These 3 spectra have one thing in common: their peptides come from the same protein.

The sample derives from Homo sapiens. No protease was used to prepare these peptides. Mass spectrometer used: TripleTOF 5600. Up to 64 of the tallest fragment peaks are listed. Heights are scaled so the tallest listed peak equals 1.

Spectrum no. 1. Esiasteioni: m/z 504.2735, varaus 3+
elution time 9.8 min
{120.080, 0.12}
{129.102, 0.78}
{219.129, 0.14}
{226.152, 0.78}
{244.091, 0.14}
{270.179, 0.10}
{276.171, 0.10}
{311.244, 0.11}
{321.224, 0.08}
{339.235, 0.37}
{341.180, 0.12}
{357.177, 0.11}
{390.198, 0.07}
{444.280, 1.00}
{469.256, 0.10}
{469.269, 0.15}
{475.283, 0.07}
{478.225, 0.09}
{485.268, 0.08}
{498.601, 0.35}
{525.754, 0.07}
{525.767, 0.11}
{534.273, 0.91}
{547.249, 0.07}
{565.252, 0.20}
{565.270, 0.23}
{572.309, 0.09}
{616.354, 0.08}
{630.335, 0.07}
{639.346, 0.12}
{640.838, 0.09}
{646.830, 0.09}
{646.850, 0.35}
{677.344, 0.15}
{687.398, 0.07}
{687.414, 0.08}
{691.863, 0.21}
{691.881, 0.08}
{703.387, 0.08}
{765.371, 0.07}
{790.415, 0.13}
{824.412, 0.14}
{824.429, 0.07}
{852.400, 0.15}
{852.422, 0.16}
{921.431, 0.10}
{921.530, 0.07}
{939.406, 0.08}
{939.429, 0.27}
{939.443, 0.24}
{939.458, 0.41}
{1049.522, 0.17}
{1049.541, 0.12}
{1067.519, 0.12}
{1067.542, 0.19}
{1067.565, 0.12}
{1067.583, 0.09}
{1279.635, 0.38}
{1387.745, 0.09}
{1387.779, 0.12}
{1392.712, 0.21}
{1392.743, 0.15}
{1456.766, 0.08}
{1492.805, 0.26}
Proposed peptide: KSSSISSFKDPKIS
Confidence: 99%
Labelled peaks:
m/z 120.080: imm. F
m/z 219.129: y2
m/z 339.235: internal-PKI
m/z 341.180: internal-KDP
m/z 390.198: b4
m/z 444.280: y4
m/z 469.269: internal-KDPK
m/z 478.225: internal-SFKD
m/z 485.268: b5-18
m/z 498.601: parent-17^3+
m/z 525.754: b10-17^2+
m/z 534.273: b10^2+
m/z 572.309: b6-18
m/z 639.346: y12-18^2+
m/z 646.850: b12^2+
m/z 677.344: b7
m/z 687.398: y6
m/z 691.863: y13^2+
m/z 703.387: b13^2+
m/z 824.412: b8
m/z 1049.522: b10-18
m/z 1067.542: b10
m/z 1387.745: b13-18

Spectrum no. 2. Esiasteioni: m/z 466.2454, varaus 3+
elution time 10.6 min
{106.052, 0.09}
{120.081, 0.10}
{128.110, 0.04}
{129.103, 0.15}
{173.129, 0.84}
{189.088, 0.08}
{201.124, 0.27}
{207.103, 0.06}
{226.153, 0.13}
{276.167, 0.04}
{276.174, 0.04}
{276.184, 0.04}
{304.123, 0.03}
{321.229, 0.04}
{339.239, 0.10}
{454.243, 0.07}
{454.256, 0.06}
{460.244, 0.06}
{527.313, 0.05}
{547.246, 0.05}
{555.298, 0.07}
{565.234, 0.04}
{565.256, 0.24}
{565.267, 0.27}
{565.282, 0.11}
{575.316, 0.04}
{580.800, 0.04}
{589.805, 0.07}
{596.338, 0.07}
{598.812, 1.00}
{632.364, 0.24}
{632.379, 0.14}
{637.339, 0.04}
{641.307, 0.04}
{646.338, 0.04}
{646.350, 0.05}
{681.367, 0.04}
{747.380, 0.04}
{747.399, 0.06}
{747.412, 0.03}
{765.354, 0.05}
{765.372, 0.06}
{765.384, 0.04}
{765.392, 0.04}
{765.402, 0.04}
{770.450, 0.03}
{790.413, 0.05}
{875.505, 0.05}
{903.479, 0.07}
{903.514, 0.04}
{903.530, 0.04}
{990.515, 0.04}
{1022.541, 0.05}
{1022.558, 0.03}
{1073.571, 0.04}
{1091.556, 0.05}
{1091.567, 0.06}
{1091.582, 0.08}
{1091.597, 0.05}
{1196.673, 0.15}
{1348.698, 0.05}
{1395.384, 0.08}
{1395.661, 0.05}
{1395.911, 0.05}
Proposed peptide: SISSFKDPKISTS
Confidence: 99%
Labelled peaks:
m/z 106.052: y1
m/z 120.081: imm. F
m/z 173.129: a2
m/z 189.088: y2-18
m/z 201.124: b2
m/z 207.103: y2
m/z 226.153: internal-PK
m/z 276.174: internal-FK
m/z 339.239: internal-PKI
m/z 460.244: parent-18^3+
m/z 527.313: internal-PKIST
m/z 555.298: y10^2+
m/z 589.805: y11-18^2+
m/z 598.812: y11^2+
m/z 632.364: y6
m/z 637.339: b12-18^2+
m/z 646.350: b12^2+
m/z 747.380: y7
m/z 765.372: b7
m/z 875.505: y8
m/z 990.515: b9
m/z 1022.558: y9
m/z 1091.567: y10-18

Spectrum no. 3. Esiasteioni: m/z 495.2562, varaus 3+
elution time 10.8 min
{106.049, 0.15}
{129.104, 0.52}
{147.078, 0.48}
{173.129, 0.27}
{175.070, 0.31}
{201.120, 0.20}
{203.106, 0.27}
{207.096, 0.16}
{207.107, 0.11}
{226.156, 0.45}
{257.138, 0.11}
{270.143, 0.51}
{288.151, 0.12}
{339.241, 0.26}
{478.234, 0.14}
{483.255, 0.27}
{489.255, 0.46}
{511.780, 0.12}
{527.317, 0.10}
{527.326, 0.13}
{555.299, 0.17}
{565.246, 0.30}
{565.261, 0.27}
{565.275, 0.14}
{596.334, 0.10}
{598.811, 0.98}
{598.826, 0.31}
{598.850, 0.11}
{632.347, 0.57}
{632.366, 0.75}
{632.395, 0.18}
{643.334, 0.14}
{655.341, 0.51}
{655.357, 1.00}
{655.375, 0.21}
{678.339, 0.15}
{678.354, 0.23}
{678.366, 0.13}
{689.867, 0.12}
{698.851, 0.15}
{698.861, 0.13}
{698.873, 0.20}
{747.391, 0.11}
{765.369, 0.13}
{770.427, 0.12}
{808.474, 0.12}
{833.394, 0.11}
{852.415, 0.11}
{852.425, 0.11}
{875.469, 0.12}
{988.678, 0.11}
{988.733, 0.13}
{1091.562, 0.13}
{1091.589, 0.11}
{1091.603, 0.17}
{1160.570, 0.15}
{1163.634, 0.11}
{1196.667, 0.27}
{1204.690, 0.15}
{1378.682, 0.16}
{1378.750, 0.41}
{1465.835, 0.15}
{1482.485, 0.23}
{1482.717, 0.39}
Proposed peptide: SSISSFKDPKISTS
Confidence: 99%
Labelled peaks:
m/z 106.049: y1
m/z 147.078: a2
m/z 173.129: internal-SI-28
m/z 175.070: b2
m/z 201.120: internal-SI
m/z 207.096: y2
m/z 226.156: internal-PK
m/z 270.143: b3-18
m/z 288.151: b3
m/z 339.241: internal-PKI
m/z 478.234: internal-SFKD
m/z 489.255: parent-18^3+
m/z 511.780: y9^2+
m/z 527.317: internal-PKIST
m/z 555.299: y10^2+
m/z 598.811: y11^2+
m/z 632.366: y6
m/z 655.357: y12^2+
m/z 689.867: b13^2+
m/z 698.873: y13^2+
m/z 747.391: y7
m/z 852.415: b8
m/z 875.469: y8
m/z 1091.562: y10-18
m/z 1378.750: b13

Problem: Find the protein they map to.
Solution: Plastin-2 (LCP1, P13796).

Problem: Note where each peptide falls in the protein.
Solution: KSSSISSFKDPKIS (534-547), SSISSFKDPKISTS (536-549), SISSFKDPKISTS (537-549).

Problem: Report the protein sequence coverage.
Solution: In residues: 16 of 627, or 3%.